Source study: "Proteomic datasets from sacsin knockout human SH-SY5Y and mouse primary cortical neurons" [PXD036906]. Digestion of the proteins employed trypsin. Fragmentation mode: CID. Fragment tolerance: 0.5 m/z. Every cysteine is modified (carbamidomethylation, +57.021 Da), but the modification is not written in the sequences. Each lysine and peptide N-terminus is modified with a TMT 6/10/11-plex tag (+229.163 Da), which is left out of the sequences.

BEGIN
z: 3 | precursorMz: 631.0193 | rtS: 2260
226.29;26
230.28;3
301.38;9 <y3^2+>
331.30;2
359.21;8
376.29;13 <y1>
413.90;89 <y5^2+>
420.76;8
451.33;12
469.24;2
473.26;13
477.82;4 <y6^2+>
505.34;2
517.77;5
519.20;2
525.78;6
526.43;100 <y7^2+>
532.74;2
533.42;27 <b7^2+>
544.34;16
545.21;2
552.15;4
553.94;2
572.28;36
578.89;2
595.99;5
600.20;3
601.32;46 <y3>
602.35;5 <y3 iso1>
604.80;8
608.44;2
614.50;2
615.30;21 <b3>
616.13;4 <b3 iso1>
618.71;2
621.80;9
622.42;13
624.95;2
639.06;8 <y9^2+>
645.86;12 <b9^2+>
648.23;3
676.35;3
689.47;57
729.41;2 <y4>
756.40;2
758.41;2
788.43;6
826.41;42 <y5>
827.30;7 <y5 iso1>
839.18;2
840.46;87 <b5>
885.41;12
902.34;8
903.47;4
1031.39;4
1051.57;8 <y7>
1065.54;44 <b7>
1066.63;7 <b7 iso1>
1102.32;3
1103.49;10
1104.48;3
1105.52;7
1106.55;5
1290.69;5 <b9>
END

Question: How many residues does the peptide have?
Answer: Residue count: 12.

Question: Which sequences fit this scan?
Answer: EQQPQPQPQPQK (almost certain, 99%)